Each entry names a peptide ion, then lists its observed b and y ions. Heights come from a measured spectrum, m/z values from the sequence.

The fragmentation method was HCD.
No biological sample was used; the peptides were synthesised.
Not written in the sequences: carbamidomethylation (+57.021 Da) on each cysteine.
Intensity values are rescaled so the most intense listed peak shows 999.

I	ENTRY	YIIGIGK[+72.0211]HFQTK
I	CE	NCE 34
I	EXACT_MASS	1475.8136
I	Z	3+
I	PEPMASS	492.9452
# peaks
- 1087.5895 (I=516) (y9)
- 1030.5680 (I=130) (y8)
- 917.4839 (I=999) (y7)
- 860.4625 (I=114) (y6)
- 660.3464 (I=723) (y5)
- 600.8404 (I=358) (y10²⁺)
- 544.2984 (I=688) (y9²⁺)
- 523.2875 (I=490) (y4)
- 515.7877 (I=327) (y8²⁺)
- 459.2456 (I=469) (y7²⁺)
- 447.2602 (I=72) (b4)
- 430.7349 (I=79) (y6²⁺)
- 376.2191 (I=133) (y3)
- 277.1547 (I=354) (b2)
- 248.1605 (I=346) (y2)
- 147.1128 (I=406) (y1)

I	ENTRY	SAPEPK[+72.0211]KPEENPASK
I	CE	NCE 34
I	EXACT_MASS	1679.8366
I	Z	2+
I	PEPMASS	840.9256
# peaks
- 1522.7748 (I=51) (y13)
- 1425.7220 (I=39) (y12)
- 1296.6794 (I=555) (y11)
- 1279.6165 (I=136) (b11)
- 1199.6266 (I=58) (y10)
- 1165.5735 (I=32) (b10)
- 1036.5310 (I=23) (b9)
- 999.5106 (I=237) (y9)
- 871.4156 (I=999) (y8)
- 797.4096 (I=47) (y14²⁺)
- 774.3629 (I=38) (y7)
- 761.8910 (I=391) (y13²⁺)
- 682.3406 (I=25) (b6)
- 648.8433 (I=993) (y11²⁺)
- 645.3203 (I=113) (y6)
- 516.2776 (I=128) (y5)
- 500.2589 (I=35) (y9²⁺)
- 402.2347 (I=394) (y4)
- 385.1718 (I=94) (b4)
- 305.1819 (I=48) (y3)
- 256.1292 (I=121) (b3)
- 234.1448 (I=286) (y2)
- 159.0764 (I=70) (b2)
- 147.1128 (I=75) (y1)

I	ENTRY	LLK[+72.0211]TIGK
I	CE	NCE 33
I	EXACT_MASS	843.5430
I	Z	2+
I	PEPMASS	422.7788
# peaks
- 731.4662 (I=567) (y6)
- 618.3821 (I=999) (y5)
- 528.3392 (I=32) (b4)
- 427.2915 (I=81) (b3)
- 418.2660 (I=562) (y4)
- 366.2367 (I=56) (y6²⁺)
- 317.2183 (I=442) (y3)
- 227.1754 (I=133) (b2)
- 204.1343 (I=620) (y2)
- 147.1128 (I=188) (y1)

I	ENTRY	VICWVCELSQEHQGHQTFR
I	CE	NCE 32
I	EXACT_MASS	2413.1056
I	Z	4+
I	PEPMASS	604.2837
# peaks
- 1596.7513 (I=5) (y13)
- 1467.7087 (I=12) (y12)
- 1354.6246 (I=15) (y11)
- 1267.5927 (I=15) (y10)
- 1139.5341 (I=60) (y9)
- 1060.4955 (I=30) (b8)
- 1021.4685 (I=125) (y16²⁺)
- 1010.4915 (I=96) (y8)
- 996.4462 (I=9) (b16²⁺)
- 947.4114 (I=19) (b7)
- 932.4169 (I=28) (b15²⁺)
- 928.4288 (I=428) (y15²⁺)
- 878.8947 (I=999) (y14²⁺)
- 873.4326 (I=197) (y7)
- 818.3688 (I=29) (b6)
- 798.8793 (I=309) (y13²⁺)
- 772.3530 (I=28) (y18³⁺)
- 745.3740 (I=290) (y6)
- 734.6583 (I=106) (y17³⁺)
- 734.3580 (I=410) (y12²⁺)
- 688.3525 (I=84) (y5)
- 681.3148 (I=41) (y16³⁺)
- 677.8160 (I=639) (y11²⁺)
- 658.3381 (I=44) (b5)
- 634.3000 (I=107) (y10²⁺)
- 619.2883 (I=74) (y15³⁺)
- 570.2707 (I=83) (y9²⁺)
- 559.2697 (I=108) (b4)
- 551.2936 (I=85) (y4)
- 505.7494 (I=100) (y8²⁺)
- 489.9078 (I=43) (y12³⁺)
- 452.2131 (I=59) (y11³⁺)
- 423.2350 (I=151) (y3)
- 380.5162 (I=6) (y9³⁺)
- 373.1906 (I=271) (y6²⁺)
- 373.1904 (I=271) (b3)
- 337.5020 (I=20) (y8³⁺)
- 322.1874 (I=58) (y2)
- 276.1505 (I=74) (y4²⁺)
- 230.1224 (I=34) (y5³⁺)
- 213.1598 (I=441) (b2)
- 175.1190 (I=269) (y1)

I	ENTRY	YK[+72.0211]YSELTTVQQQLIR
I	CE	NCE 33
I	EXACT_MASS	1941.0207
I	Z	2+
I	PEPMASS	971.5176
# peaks
- 1578.8486 (I=959) (y13)
- 1415.7853 (I=768) (y12)
- 1328.7533 (I=297) (y11)
- 1199.7107 (I=573) (y10)
- 1086.6266 (I=951) (y9)
- 985.5789 (I=464) (y8)
- 884.5312 (I=303) (y7)
- 785.4628 (I=472) (y6)
- 743.3246 (I=60) (b5)
- 657.4042 (I=155) (y5)
- 529.3456 (I=124) (y4)
- 527.2500 (I=298) (b3)
- 401.2871 (I=81) (y3)
- 364.1867 (I=999) (b2)
- 288.2030 (I=90) (y2)
- 175.1190 (I=620) (y1)

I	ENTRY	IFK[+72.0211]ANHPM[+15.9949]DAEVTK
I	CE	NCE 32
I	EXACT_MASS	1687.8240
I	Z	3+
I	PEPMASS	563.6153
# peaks
- 1342.6096 (I=8) (b11)
- 1228.5626 (I=31) (y11)
- 1157.5255 (I=45) (y10)
- 1043.4827 (I=34) (y9)
- 1027.5029 (I=6) (b8)
- 906.4237 (I=207) (y8)
- 809.3710 (I=35) (y7)
- 788.3772 (I=508) (y13²⁺)
- 721.3427 (I=59) (b12²⁺)
- 714.8430 (I=868) (y12²⁺)
- 671.8085 (I=47) (b11²⁺)
- 662.3356 (I=38) (y6)
- 614.7850 (I=280) (y11²⁺)
- 607.2872 (I=27) (b10²⁺)
- 579.2664 (I=86) (y10²⁺)
- 547.3086 (I=112) (y5)
- 522.2449 (I=180) (y9²⁺)
- 476.2715 (I=58) (y4)
- 461.2758 (I=75) (b3)
- 453.7155 (I=297) (y8²⁺)
- 405.1891 (I=44) (y7²⁺)
- 392.2110 (I=14) (b6²⁺)
- 347.2289 (I=151) (y3)
- 261.1598 (I=229) (b2)
- 248.1605 (I=452) (y2)
- 147.1128 (I=999) (y1)

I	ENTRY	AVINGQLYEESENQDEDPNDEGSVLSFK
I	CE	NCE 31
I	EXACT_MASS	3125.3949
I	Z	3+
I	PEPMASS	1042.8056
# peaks
- 1934.8251 (I=7) (b17)
- 1793.7825 (I=5) (y16)
- 1679.7395 (I=15) (y15)
- 1575.7285 (I=11) (b14)
- 1551.6809 (I=120) (y14)
- 1447.6699 (I=22) (b13)
- 1436.6539 (I=71) (y13)
- 1422.1100 (I=41) (y25²⁺)
- 1333.6271 (I=18) (b12)
- 1307.6113 (I=267) (y12)
- 1272.5485 (I=6) (y22²⁺)
- 1204.5845 (I=123) (b11)
- 1192.5845 (I=999) (y11)
- 1117.5524 (I=52) (b10)
- 1095.5317 (I=88) (y10)
- 1069.9535 (I=7) (y19²⁺)
- 988.5098 (I=70) (b9)
- 981.4888 (I=196) (y9)
- 866.4618 (I=129) (y8)
- 859.4672 (I=131) (b8)
- 840.3734 (I=34) (y15²⁺)
- 776.3441 (I=45) (y14²⁺)
- 737.4192 (I=313) (y7)
- 696.4039 (I=238) (b7)
- 596.7958 (I=767) (y11²⁺)
- 593.3657 (I=139) (y5)
- 583.3198 (I=191) (b6)
- 494.2973 (I=429) (y4)
- 455.2613 (I=82) (b5)
- 398.2398 (I=151) (b4)
- 381.2133 (I=806) (y3)
- 369.2133 (I=68) (y7²⁺)
- 294.1812 (I=275) (y2)
- 284.1969 (I=150) (b3)
- 171.1128 (I=363) (b2)
- 147.1128 (I=313) (y1)

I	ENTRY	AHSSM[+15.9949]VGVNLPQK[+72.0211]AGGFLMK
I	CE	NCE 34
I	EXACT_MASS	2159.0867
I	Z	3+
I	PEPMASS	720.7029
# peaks
- 1261.6973 (I=56) (y11)
- 1237.5994 (I=54) (b12)
- 1148.6133 (I=999) (y10)
- 1051.5604 (I=139) (y9)
- 1012.4880 (I=307) (b10)
- 923.5019 (I=351) (y8)
- 899.4040 (I=534) (b9)
- 785.3610 (I=261) (b8)
- 723.3858 (I=436) (y7)
- 686.2927 (I=394) (b7)
- 652.3487 (I=328) (y6)
- 629.2712 (I=252) (b6)
- 595.3272 (I=54) (y5)
- 574.8102 (I=502) (y10²⁺)
- 538.3058 (I=48) (y4)
- 530.2028 (I=204) (b5)
- 506.7477 (I=113) (b10²⁺)
- 450.2056 (I=37) (b9²⁺)
- 391.2374 (I=77) (y3)
- 383.1674 (I=60) (b4)
- 343.6500 (I=233) (b7²⁺)
- 296.1353 (I=145) (b3)
- 278.1533 (I=147) (y2)
- 209.1033 (I=361) (b2)
- 147.1128 (I=276) (y1)

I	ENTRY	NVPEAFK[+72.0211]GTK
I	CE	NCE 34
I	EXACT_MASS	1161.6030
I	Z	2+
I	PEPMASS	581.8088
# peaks
- 949.4989 (I=999) (y8)
- 852.4462 (I=381) (y7)
- 723.4036 (I=474) (y6)
- 652.3665 (I=140) (y5)
- 505.2980 (I=165) (y4)
- 475.2531 (I=762) (y8²⁺)
- 305.1819 (I=78) (y3)
- 214.1186 (I=145) (b2)
- 147.1128 (I=232) (y1)

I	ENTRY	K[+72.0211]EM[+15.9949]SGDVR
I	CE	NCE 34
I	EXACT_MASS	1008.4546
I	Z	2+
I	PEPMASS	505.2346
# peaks
- 809.3458 (I=236) (y7)
- 680.3032 (I=407) (y6)
- 533.2678 (I=291) (y5)
- 477.2014 (I=90) (b3)
- 446.2358 (I=94) (y4)
- 330.1660 (I=399) (b2)
- 274.1874 (I=999) (y2)
- 175.1190 (I=422) (y1)

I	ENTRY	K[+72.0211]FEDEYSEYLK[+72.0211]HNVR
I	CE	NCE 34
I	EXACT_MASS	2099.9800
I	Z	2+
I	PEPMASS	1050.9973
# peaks
- 1217.6273 (I=834) (y9)
- 1130.5953 (I=477) (y8)
- 525.2892 (I=625) (y4)
- 477.2344 (I=508) (b3)
- 175.1190 (I=999) (y1)

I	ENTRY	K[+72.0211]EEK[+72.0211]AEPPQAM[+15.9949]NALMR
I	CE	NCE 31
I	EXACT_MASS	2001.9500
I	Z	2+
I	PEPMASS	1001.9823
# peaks
- 1802.8412 (I=58) (y15)
- 1344.6399 (I=225) (y12)
- 1273.6028 (I=102) (y11)
- 1144.5602 (I=999) (y10)
- 1053.5099 (I=33) (b8)
- 1047.5074 (I=181) (y9)
- 859.4044 (I=440) (b6)
- 822.3961 (I=102) (y7)
- 757.3456 (I=37) (b12²⁺)
- 730.3618 (I=231) (b5)
- 659.3246 (I=313) (b4)
- 572.7837 (I=72) (y10²⁺)
- 459.2086 (I=426) (b3)
- 330.1660 (I=422) (b2)
- 175.1190 (I=583) (y1)

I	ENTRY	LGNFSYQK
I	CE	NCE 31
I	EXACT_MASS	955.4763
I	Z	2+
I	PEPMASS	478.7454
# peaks
- 843.3995 (I=999) (y7)
- 810.3781 (I=45) (b7)
- 786.3781 (I=342) (y6)
- 682.3195 (I=24) (b6)
- 672.3351 (I=270) (y5)
- 525.2667 (I=265) (y4)
- 519.2562 (I=9) (b5)
- 438.2347 (I=205) (y3)
- 432.2242 (I=51) (b4)
- 285.1557 (I=185) (b3)
- 275.1714 (I=348) (y2)
- 263.1370 (I=29) (y4²⁺)
- 171.1128 (I=498) (b2)
- 147.1128 (I=363) (y1)